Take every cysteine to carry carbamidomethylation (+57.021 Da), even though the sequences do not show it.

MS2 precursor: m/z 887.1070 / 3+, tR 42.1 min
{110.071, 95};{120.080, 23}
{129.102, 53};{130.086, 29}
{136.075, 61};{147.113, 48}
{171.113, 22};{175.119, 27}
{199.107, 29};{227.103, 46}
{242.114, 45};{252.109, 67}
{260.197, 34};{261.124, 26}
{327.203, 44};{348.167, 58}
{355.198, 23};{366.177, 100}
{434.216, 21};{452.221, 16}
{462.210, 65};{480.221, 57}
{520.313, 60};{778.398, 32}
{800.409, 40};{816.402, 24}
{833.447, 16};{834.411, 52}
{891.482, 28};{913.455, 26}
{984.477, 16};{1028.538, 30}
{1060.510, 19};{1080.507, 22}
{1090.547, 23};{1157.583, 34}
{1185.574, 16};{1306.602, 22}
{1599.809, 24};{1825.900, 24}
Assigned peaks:
- 147.113: y1
- 260.197: y2
- 520.313: y4
- 778.398: y6
- 891.482: y7
- 1028.538: y8
- 1157.583: y9
- 1599.809: y13
- 800.409: y13^2
- 1825.900: y15
- 913.455: y15^2
- 1090.547: y19^2
- 366.177: b3
- 480.221: b4
- 834.411: b8
- 1060.510: b10
- 129.102: y1-18
- 130.086: y1-17
- 348.167: b3-18
- 462.210: b4-18
- 171.113: int. GL
- 199.107: int. PT
- 227.103: int. PE
- 242.114: int. PSG
- 252.109: int. HN
- 261.124: int. PY
- 355.198: int. PSGL
- 110.071: immonium H
- 136.075: immonium Y
Peptide: EVHNPSGLPEPTMIEHIEEPYIK
ID confidence: 99%
Chemical formula: C119H183N29O38S; Monoisotopic mass: 2658.3000 Da; Bonds covered: 11 of 22; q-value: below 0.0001; Protein match: Elongation factor 4 (lepA, A0A2D3L8F6); Protein's organism: Prevotella intermedia; Neutral mass: 2658.299 Da; Residues whose order the peaks leave open: E1-H3, P5-L8, P9-E10, P11-I14, P20-Y21

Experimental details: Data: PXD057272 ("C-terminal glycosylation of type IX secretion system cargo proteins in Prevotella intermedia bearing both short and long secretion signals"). The sample derives from Prevotella intermedia ATCC 25611 = DSM 20706. Experimental condition: strain: ATCC 25611; medium: brain-heart infusion and tryptic soy broth with hemin, vitamin K and cysteine; time: 24 h growth. Digestion enzyme: trypsin. Tandem mass spectra were obtained on Orbitrap Fusion Lumos.